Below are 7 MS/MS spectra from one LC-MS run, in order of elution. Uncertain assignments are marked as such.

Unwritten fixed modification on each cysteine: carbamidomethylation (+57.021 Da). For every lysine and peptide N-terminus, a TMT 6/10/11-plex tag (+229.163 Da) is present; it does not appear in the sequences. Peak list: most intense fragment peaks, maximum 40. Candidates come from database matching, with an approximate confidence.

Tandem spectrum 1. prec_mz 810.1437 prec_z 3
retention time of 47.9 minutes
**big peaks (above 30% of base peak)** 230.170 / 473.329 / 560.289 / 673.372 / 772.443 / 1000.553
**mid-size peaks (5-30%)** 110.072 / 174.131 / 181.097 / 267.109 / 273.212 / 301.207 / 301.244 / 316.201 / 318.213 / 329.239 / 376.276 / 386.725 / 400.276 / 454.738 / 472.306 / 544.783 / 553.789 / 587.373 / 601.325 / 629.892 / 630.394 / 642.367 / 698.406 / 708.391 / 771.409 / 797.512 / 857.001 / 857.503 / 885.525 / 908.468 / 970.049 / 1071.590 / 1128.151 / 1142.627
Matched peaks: 386.725 [y5^2], 642.367 [b7-H2O^2], 772.443 [y5], 885.525 [y6]
Best hit: QKLDETQELLQAS(-18.01)QK
Conf.: unlikely, 35%

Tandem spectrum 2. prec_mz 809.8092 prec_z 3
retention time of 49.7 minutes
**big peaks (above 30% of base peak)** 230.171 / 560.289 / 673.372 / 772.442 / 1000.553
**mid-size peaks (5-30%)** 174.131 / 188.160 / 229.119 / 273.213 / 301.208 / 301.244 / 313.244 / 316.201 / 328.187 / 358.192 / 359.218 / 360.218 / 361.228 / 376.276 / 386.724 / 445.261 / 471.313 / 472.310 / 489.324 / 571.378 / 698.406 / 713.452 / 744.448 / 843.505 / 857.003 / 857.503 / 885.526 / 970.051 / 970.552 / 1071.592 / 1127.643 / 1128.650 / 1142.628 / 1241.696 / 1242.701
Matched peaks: 229.119 [int DL], 230.171 [tag ion], 273.213 [a1], 301.208 [b1], 328.187 [int DLV], 376.276 [y1], 445.261 [b3], 471.313 [y2-H2O], 472.310 [int GGK], 489.324 [y2], 560.289 [b4], 571.378 [int VGGK], 673.372 [b5], 744.448 [a6], 772.442 [b6], 857.003 [b14^2], 857.503 [b14^2 isotope], 885.526 [b7], 970.051 [b16^2], 970.552 [b16^2 isotope], 1000.553 [b8], 1071.592 [b9], 1142.628 [b10], 1241.696 [b11], 1242.701 [b11 isotope]
Best hit: AGSDLVLDAAVGGKPEP(+15.99)K
Conf.: probable, 90%
Error: +2.8 ppm
Intensity explained: 82%

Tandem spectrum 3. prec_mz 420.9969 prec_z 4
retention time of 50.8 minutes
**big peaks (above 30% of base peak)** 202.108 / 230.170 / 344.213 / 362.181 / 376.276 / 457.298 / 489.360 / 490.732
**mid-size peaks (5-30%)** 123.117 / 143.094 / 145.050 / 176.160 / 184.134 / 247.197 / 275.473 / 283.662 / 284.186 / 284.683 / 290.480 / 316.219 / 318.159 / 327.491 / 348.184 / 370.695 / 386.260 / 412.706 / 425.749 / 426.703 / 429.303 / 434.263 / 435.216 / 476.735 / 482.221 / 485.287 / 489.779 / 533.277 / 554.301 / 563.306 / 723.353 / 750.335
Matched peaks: 230.170 [tag ion], 316.219 [a1], 344.213 [b1], 376.276 [y1], 429.303 [a2], 457.298 [b2], 489.360 [y2], 489.779 [y6-H2O^2], 554.301 [y7-H2O^2], 563.306 [y7^2]
Best hit: NIVEEQLVLK with a calcium ion in place of two protons (+37.947 Da); the site is not settled
Conf.: probable, 90%

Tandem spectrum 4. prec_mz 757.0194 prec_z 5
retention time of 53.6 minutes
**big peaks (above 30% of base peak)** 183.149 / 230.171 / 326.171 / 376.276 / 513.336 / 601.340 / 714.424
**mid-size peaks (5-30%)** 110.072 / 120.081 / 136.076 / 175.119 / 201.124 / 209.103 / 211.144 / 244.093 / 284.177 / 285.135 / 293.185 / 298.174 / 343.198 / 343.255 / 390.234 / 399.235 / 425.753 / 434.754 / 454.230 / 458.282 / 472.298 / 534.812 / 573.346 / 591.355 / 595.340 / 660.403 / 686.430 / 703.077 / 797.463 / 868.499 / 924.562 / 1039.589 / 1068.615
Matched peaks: 110.072 [immonium H], 120.081 [immonium F], 183.149 [int IP-CO], 201.124 [int TV], 209.103 [int AH], 211.144 [int IP], 230.171 [tag ion], 244.093 [int DQ], 285.135 [int HF], 326.171 [int PLD], 343.255 [b1], 376.276 [y1], 399.235 [y4^2], 434.754 [y5^2], 454.230 [int PLDQ], 472.298 [b2], 513.336 [y2], 534.812 [y7^2], 573.346 [a3], 591.355 [y8^2], 601.340 [b3], 660.403 [y3], 686.430 [a4], 714.424 [b4], 797.463 [y4], 868.499 [y5], 924.562 [b6], 1039.589 [b7], 1068.615 [y7]
Best hit: IEEIPLDQVDIDKENEM(+15.99)LITVAHFHK picked at isotope +1
Conf.: confident, 98%
Intensity explained: 87%

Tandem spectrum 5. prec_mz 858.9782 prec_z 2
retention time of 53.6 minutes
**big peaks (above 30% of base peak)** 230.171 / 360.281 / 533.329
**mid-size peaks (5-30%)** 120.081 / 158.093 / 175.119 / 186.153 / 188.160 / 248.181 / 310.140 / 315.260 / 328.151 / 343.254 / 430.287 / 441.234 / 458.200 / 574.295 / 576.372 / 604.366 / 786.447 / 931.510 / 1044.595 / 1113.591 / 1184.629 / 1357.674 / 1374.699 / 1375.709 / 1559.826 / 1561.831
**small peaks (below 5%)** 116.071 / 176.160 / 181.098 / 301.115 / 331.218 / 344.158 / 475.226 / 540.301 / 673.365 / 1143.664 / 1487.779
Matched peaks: 158.093 [y1-NH3], 175.119 [y1], 230.171 [tag ion], 301.115 [int NGE], 310.140 [int PTE-H2O], 315.260 [a1], 328.151 [int PTE], 343.254 [b1], 344.158 [y3-NH3], 441.234 [int PTEL], 458.200 [y4-NH3], 475.226 [y4], 533.329 [b2], 540.301 [int PTELV], 574.295 [y5], 576.372 [a3], 604.366 [b3], 673.365 [y6], 786.447 [y7], 931.510 [b6], 1044.595 [b7], 1113.591 [y10], 1143.664 [b8], 1184.629 [y11], 1357.674 [y12-NH3], 1374.699 [y12], 1375.709 [y12 isotope]
Best hit: LW(+3.99)APTELVVNGER
Conf.: probable, 90%
Error: +0.5 ppm
Intensity explained: 75%

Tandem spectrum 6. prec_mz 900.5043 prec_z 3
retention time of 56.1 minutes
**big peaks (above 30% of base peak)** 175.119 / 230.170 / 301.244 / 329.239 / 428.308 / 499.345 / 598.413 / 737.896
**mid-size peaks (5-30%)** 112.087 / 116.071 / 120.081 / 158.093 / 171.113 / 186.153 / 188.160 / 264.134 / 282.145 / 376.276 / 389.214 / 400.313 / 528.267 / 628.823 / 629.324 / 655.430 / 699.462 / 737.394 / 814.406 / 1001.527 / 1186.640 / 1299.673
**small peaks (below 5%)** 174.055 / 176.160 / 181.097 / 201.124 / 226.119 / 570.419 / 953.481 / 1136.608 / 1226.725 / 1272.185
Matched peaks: 112.087 [immonium R-NH3], 158.093 [y1-NH3], 171.113 [int VA], 175.119 [y1], 201.124 [int VT], 226.119 [int PQ], 230.170 [tag ion], 301.244 [a1], 329.239 [b1], 389.214 [y3], 400.313 [a2], 428.308 [b2], 499.345 [b3], 528.267 [int PTTLD], 570.419 [a4], 598.413 [b4], 628.823 [y10-NH3^2], 629.324 [y10-NH3^2 isotope], 699.462 [b5], 737.394 [y12^2], 737.896 [y12^2 isotope], 814.406 [y7], 953.481 [y8-NH3], 1136.608 [y20^2], 1226.725 [b10]
Best hit: VVAVTPTTLDLSW(+3.99)LRPQAEVDR
Conf.: unlikely, 35%

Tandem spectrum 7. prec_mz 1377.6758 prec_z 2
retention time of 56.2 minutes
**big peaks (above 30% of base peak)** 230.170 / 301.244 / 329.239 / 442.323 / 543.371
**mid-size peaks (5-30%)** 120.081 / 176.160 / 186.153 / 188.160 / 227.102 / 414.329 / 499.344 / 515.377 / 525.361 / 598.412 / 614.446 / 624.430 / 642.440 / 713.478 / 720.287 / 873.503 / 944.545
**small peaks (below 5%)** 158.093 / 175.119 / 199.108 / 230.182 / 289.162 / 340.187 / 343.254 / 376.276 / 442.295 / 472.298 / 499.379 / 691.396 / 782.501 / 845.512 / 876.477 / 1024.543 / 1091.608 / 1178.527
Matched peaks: 120.081 [immonium F], 158.093 [y1-NH3], 175.119 [y1], 199.108 [int PT], 227.102 [int EP], 230.170 [tag ion], 289.162 [y3], 301.244 [a1], 329.239 [b1], 340.187 [int PEI], 414.329 [a2], 442.323 [b2], 515.377 [a3], 525.361 [b3-H2O], 543.371 [b3], 614.446 [a4], 624.430 [b4-H2O], 642.440 [b4], 713.478 [b5], 720.287 [y6-H2O], 845.512 [a6], 873.503 [b6], 944.545 [b7], 1091.608 [b8], 1178.527 [y10]
Best hit: VLTVACAFTGEPTPEITW(+15.99)SCGGR
Conf.: possible, 50%
Other candidates: VLTVACAFTGEPTP(+15.99)EITWSCGGR, unlikely, 15%
The peaks do not settle the modification site.

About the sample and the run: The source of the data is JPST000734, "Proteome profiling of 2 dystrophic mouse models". The sample was obtained from Mus musculus. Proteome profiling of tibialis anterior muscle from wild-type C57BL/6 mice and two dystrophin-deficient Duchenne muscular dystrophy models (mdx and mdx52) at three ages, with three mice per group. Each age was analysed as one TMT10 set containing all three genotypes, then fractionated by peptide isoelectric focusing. The sample: strain: C57BL/6 background; material: tibialis anterior muscle; health: mixed: healthy and Duchenne muscular dystrophy models; time: 16 weeks of age; multiplexed genotypes: wild type, mdx, mdx52 (3 mice each); fraction: IEF fraction 52. For digestion, trypsin was used. Mass spectrometer: Q Exactive. Fragmentation method: HCD.